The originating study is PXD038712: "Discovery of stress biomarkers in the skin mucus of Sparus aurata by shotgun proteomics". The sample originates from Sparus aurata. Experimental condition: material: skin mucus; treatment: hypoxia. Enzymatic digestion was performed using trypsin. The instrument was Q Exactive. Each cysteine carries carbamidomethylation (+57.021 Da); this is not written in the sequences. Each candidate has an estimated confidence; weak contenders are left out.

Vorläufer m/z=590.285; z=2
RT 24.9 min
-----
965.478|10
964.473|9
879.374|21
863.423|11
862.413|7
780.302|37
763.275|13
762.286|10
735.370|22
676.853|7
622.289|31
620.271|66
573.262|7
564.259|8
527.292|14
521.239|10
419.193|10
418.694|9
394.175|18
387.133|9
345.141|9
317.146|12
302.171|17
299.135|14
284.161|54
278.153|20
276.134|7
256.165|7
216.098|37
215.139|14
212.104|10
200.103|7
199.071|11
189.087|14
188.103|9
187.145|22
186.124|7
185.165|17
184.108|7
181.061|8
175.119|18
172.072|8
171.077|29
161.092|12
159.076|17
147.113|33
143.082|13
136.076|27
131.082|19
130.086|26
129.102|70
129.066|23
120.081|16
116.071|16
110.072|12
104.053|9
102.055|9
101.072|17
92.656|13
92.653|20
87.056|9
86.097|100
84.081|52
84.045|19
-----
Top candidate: TNTQLTNEMK
How sure: confident, 99%
Modifications: none
Molecular formula: C47H82N14O19S
Calculated monoisotopic mass: 1178.5601 Da
Explained intensity: 45%
Bonds covered: 7 of 9
Protein match: Myosin tail domain-containing protein (LOC115593208, A0A671VLB5)
Location: 634-643
Neutral mass: 1178.555 Da
Fragment matches:
86.097	imm. L/I
129.102	y1-H2O
84.081	imm. K-NH3
216.098	b2
147.113	y1
622.289	y5
130.086	y1-NH3
735.370	y6
278.153	y2
84.045	imm. E-H2O
101.072	imm. Q
299.135	b3-H2O
317.146	b3
863.423	y7
199.071	b2-NH3
521.239	y4
965.478	y8+i
87.056	imm. N
345.141	int TNE
104.053	imm. M
964.473	y8
102.055	imm. E
188.103	a2
Another precursor seems to contribute: STLVCPECSK, 2+, precursor 590.77. Ions: b2 189.087, b3 302.171, y3 394.175, y5 620.271, y6 780.302, y7 879.374